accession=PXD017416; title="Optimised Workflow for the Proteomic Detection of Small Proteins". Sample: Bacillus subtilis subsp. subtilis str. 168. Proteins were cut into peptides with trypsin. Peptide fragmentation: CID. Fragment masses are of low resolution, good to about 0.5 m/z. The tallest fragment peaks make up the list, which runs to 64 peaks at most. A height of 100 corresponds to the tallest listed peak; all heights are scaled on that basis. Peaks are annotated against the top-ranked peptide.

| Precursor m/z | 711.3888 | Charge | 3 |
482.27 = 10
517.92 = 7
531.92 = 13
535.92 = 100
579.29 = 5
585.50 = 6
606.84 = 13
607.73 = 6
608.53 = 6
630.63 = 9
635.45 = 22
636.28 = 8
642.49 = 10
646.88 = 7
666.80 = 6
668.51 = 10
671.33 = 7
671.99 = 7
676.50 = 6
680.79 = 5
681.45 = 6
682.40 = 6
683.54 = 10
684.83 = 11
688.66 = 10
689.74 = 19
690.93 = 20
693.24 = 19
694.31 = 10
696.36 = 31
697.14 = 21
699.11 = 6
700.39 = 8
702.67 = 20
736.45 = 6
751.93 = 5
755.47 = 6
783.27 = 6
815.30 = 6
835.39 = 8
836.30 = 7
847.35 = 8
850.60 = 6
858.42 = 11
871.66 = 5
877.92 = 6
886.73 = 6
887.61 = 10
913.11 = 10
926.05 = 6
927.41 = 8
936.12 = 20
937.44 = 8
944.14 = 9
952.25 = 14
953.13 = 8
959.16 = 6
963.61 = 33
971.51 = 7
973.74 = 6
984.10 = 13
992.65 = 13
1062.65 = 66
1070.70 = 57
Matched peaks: 482.27 b8(2+); 531.92 b9(2+); 535.92 y10(2+); 585.50 y11(2+); 630.63 y6; 702.67 b12(2+); 751.93 b13(2+); 858.42 y8; 887.61 b16(2+); 913.11 y17(2+); 944.14 b17(2+); 963.61 b8; 973.74 y9; 1062.65 b9; 1070.70 y10
Rank 1: (cam)-SYIDKGELVPDEVTIGIVK
Match confidence: uncertain
Other possibilities: SYIDKGE(cam)LVPDEVTIGIVK (outside chance)
The fragments leave the site open.
Neutral mass: 2131.145 Da